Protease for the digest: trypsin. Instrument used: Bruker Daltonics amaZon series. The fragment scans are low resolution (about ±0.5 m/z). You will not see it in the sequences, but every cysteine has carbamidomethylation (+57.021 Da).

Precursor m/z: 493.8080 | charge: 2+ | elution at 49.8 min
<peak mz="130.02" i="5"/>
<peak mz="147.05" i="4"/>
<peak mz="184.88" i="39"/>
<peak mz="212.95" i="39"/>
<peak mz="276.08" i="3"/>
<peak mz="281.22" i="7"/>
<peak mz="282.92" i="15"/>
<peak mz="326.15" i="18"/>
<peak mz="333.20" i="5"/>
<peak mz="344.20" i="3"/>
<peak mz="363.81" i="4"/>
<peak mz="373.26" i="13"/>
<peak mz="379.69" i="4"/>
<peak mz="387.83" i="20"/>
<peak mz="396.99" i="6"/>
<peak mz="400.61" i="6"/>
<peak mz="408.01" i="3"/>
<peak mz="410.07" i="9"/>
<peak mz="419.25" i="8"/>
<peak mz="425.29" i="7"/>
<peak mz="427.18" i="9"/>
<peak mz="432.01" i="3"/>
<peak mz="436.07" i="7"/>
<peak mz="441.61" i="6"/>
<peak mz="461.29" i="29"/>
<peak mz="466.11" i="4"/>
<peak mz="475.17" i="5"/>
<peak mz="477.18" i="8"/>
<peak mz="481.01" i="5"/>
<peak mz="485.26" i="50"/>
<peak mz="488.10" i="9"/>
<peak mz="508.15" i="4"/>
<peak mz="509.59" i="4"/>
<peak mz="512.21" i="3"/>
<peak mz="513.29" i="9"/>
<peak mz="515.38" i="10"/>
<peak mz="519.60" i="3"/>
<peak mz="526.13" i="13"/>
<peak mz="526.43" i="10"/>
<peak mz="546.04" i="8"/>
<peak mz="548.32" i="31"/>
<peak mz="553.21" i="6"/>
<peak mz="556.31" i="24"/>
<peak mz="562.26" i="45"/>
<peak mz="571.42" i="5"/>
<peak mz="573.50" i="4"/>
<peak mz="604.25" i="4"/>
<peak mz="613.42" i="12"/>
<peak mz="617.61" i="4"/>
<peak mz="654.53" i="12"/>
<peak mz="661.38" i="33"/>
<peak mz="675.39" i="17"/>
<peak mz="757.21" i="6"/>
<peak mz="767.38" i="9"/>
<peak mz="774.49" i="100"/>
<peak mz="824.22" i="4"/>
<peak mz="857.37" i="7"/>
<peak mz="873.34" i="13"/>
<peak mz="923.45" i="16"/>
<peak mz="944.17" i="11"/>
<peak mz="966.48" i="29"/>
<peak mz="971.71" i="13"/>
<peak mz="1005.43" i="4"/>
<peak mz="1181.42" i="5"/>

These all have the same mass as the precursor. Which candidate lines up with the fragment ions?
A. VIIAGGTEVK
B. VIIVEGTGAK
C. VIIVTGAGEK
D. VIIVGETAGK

Answer: C (VIIVTGAGEK). Matches (b and y ions) = 7 for A, 9 for B, 14 for C and 9 for D.

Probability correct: 99%
Ion assignments:
m/z 774.49: y8
m/z 485.26: precursor-H2O(2+)
m/z 562.26: y6
m/z 212.95: b2
m/z 661.38: y7
m/z 461.29: y5
m/z 387.83: y8(2+)
m/z 326.15: b3
m/z 654.53: b7
m/z 526.43: b5
m/z 425.29: b4
m/z 130.02: y1-NH3
m/z 333.20: y3
m/z 147.05: y1
m/z 276.08: y2